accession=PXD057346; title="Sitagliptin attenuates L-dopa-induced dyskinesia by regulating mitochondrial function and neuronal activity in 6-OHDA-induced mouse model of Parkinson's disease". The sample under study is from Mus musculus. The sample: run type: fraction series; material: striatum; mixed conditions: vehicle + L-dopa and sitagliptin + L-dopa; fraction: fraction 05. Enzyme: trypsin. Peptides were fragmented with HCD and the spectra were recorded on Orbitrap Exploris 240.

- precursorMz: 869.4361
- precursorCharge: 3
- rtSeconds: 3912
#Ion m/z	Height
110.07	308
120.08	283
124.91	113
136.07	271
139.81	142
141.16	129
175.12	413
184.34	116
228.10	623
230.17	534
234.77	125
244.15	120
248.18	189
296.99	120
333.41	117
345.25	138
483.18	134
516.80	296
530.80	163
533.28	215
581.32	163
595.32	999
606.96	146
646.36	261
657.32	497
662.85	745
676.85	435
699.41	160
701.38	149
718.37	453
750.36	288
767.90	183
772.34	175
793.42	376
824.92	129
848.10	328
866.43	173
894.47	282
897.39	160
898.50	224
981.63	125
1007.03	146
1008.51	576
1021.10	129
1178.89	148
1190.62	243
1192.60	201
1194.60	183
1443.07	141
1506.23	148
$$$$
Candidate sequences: {"(tmt)-TK(tmt)NEEEYM(ox)VNTFIVMQR": "99%"}
Modifications: a TMT 6/10/11-plex tag on the N-terminus, a TMT 6/10/11-plex tag on K2 and oxidation on M8
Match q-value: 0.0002
Organism: Mus musculus
Precursor neutral mass: 2605.286 Da
Assigned peaks: 175.12 (y1) | 533.28 (y4) | 646.36 (y5) | 793.42 (y6) | 894.47 (y7) | 1008.51 (y8) | 530.80 (b5^2) | 595.32 (b6^2) | 676.85 (b7^2) | 750.36 (b8^2) | 1190.62 (y10-CH4SO) | 848.10 (parent-CH4SO^3) | 120.08 (F immonium) | 136.07 (Y immonium) | 230.17 (tag ion)